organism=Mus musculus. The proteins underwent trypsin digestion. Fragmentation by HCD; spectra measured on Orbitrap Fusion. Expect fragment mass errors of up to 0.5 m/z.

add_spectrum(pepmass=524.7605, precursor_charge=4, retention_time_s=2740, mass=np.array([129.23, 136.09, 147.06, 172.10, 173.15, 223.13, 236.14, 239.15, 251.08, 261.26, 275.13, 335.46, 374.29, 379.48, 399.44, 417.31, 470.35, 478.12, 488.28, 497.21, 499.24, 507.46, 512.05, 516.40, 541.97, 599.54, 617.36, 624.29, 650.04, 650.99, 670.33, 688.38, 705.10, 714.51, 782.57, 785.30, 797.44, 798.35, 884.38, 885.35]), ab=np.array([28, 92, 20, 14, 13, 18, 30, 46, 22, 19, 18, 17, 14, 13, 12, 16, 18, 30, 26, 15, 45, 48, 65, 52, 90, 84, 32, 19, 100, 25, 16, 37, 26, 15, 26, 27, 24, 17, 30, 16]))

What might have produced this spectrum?
HTPYGNQTDYRIFELNK, 99%

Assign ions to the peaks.
136.09 → imm. Y
147.06 → y1
239.15 → b2
261.26 → y2
374.29 → y3
499.24 → b4
507.46 → b9^2
541.97 → y8^2
599.54 → y9^2
650.04 → y10^2
670.33 → b6
705.10 → y11-18^2
797.44 → b13^2